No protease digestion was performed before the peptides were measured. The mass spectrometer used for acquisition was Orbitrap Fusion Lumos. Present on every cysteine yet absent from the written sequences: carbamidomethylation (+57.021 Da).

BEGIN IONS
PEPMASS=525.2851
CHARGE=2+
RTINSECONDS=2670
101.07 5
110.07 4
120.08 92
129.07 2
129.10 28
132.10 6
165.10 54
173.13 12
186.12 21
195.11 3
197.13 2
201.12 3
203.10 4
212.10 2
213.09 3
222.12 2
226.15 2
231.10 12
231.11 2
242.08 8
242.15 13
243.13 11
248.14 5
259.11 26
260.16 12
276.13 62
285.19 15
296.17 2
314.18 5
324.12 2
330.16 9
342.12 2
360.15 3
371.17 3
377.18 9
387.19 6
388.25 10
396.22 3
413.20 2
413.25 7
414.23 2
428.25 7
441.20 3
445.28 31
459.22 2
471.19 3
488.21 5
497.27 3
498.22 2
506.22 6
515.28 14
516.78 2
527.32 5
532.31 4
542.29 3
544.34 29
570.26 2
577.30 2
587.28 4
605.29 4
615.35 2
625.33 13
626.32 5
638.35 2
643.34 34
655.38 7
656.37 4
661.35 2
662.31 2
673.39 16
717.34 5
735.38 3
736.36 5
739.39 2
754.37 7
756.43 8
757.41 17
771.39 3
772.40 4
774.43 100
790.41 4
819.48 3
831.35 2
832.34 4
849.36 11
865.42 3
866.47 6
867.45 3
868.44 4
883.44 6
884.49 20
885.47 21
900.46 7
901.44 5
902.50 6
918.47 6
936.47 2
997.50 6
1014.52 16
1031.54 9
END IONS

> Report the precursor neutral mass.
In daltons, 1048.556, from (m/z − 1.00728) × 2.

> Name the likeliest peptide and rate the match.
FQTEVGKQL
P(correct): 0.99

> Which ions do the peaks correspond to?
101.07	imm. Q
120.08	imm. F
132.10	y1
186.12	internal GK
203.10	internal TE-CO
213.09	internal TE-H2O
231.10	internal TE
242.15	y2-H2O
243.13	y2-NH3
248.14	a2
259.11	b2-NH3
260.16	y2
276.13	b2
285.19	internal VGK
314.18	internal GKQ
330.16	internal TEV
360.15	b3-NH3
377.18	b3
387.19	internal TEVG
388.25	y3
413.25	internal VGKQ
414.23	internal EVGK
428.25	y4-NH3
445.28	y4
488.21	b4-H2O
506.22	b4
516.78	parent-NH3^2+
527.32	y5-NH3
544.34	y5
577.30	a5
587.28	b5-H2O
605.29	b5
655.38	y6-H2O
656.37	y6-NH3
662.31	b6
673.39	y6
756.43	y7-H2O
757.41	y7-NH3
772.40	b7-H2O
774.43	y7
790.41	b7
884.49	y8-H2O
885.47	y8-NH3
900.46	b8-H2O
901.44	b8-NH3
902.50	y8
918.47	b8

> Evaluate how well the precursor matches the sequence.
Referenced to the computed m/z of 525.2849, the error is +0.3 ppm.

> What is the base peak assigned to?
m/z 774.43 represents y7, namely the last 7 residues (TEVGKQL), charge 1+.